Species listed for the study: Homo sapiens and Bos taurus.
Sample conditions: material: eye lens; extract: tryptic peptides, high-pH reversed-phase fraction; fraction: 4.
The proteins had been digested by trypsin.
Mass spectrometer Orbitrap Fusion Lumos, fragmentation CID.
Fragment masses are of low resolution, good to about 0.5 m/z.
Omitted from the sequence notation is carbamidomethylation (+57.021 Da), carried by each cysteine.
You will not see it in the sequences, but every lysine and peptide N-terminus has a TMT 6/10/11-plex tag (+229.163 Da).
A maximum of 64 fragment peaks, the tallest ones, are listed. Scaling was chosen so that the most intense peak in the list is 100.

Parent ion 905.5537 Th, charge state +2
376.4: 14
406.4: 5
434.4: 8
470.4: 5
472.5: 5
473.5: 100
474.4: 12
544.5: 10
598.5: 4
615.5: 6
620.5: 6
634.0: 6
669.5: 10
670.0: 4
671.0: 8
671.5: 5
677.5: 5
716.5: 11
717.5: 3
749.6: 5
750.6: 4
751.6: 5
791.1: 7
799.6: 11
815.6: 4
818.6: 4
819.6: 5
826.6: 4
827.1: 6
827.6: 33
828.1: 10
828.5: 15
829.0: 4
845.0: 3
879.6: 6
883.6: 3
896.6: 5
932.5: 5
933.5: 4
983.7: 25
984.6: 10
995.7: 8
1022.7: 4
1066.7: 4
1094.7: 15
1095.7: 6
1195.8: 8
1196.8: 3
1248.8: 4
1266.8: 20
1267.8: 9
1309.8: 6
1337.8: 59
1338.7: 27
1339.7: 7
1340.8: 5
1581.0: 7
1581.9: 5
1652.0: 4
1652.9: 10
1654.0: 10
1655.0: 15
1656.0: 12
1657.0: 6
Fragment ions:
- 376.4: y1
- 473.5: y2
- 544.5: y3
- 615.5: y4
- 716.5: y5
- 815.6: y6
- 983.7: y8
- 671.0: y9++
- 470.4: b2
- 827.6: b3
- 995.7: b5
- 1094.7: b6
- 1195.8: b7
- 1266.8: b8
- 1337.8: b9
- 669.5: b9++
- 1248.8: b8-H2O
- 799.6: a3
- 1066.7: a6
- 1309.8: a9
- 474.4: y2 M+1
- 717.5: y5 M+1
- 984.6: y8 M+1
- 1095.7: b6 M+1
- 1196.8: b7 M+1
- 1267.8: b8 M+1
- 1338.7: b9 M+1
Shortlist: {"EE[Dehydrated]KPAVTAAPK": "45%", "E[Dehydrated]EKPAVTAAPK": "45%"}
The doubt is over which residue is modified.
Measured neutral mass: 1809.093 Da